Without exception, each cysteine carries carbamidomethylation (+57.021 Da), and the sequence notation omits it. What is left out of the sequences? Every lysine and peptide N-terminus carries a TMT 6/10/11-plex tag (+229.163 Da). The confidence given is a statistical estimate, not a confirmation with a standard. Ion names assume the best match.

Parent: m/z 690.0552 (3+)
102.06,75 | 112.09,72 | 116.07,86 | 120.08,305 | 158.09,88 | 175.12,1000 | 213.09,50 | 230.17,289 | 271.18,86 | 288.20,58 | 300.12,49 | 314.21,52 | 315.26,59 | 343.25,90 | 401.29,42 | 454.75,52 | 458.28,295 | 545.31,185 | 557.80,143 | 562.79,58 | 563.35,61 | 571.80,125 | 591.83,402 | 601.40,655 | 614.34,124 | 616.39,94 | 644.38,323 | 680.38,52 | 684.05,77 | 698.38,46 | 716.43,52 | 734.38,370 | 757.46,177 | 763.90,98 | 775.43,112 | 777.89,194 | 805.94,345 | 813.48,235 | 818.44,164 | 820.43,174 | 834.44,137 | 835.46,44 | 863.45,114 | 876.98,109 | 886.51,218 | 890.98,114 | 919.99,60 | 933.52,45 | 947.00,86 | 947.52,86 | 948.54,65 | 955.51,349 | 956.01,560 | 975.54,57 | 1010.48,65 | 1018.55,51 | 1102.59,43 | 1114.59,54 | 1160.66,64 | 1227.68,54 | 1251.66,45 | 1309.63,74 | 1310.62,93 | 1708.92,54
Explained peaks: no ion series assigned
Sequence: none found

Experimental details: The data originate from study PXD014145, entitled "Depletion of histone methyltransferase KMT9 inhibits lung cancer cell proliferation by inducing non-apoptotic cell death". The sample material stems from Homo sapiens. Recorded for this sample: strain: A549; material: cells; time: 3 days after transfection; medium: DMEM with 10% fetal calf serum; mixed conditions: siControl and siKMT9alpha knock-down, 4 replicates each. Digest: trypsin. Note that the data were acquired on Q Exactive with HCD fragmentation.